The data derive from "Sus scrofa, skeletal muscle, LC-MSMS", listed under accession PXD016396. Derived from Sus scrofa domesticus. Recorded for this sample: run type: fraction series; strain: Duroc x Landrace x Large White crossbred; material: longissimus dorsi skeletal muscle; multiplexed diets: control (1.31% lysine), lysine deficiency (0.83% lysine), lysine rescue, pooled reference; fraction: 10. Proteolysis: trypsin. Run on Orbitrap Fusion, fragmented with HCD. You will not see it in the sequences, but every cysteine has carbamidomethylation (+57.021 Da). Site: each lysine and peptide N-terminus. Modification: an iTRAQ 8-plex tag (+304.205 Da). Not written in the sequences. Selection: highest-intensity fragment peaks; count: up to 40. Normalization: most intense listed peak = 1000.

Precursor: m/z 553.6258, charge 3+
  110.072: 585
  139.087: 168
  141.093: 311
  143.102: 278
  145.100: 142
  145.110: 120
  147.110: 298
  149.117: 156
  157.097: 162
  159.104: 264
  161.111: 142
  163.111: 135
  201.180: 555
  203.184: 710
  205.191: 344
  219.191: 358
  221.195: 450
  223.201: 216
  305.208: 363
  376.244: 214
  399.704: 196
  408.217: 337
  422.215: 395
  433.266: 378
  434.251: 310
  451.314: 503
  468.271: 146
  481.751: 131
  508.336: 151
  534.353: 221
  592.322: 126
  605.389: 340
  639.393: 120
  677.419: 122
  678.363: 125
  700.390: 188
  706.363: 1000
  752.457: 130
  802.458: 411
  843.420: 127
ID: ETGNHFAM[Oxidation]K
Assignment confidence: 98%
PTMs: oxidation on M8; Molecular formula: C58[13C]14H115N19[15N]2O21S; Theoretical neutral mass: 1657.8707 Da; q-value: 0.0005; Source protein: cAMP-dependent protein kinase catalytic subunit alpha (PRKACA, P36887); Protein positions: 65-73; Organism: Sus scrofa; Measured neutral mass: 1657.856 Da; Residues the ladder does not order: T2-G3, F6-M8
Explained peaks: 706.36 [b4], 110.07 [imm. H], 451.31 [y1], 422.22 [b5^2+], 605.39 [y3-64], 434.25 [b1], 534.35 [y2-64], 752.46 [y4-64], 843.42 [b5], 592.32 [b3], 678.36 [a4]